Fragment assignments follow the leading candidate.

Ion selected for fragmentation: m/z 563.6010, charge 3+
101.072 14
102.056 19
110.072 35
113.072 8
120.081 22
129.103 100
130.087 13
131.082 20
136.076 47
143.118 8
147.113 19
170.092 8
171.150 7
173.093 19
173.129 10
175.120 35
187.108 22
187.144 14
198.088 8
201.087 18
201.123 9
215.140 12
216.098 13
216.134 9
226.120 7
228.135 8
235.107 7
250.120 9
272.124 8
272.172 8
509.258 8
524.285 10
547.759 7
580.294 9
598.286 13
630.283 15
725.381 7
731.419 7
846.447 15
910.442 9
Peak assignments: immonium E (102.056), immonium H (110.072), immonium F (120.081), a1 (131.082), y1 (175.120), b2-H2O (198.088), b2 (216.098), y4-CH4SO (509.258), y5-CH4SO (580.294), y10-CH4SO++ (598.286), y10++ (630.283)
Top hit: [Carbamidomethyl]-TGTITTFEHAHNM[Oxidation]R, less likely
Observed mass: 1687.781 Da

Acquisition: Conditions of this sample: organism: Homo sapiens; hepatitis C virus; strain: Huh7.5; material: cell lysate streptavidin pull-down; extract: biotinylated proteins, streptavidin enrichment, in-gel trypsin digest. The protein sample was treated with trypsin for digestion. The spectra come from Q Exactive, and fragmentation was by HCD.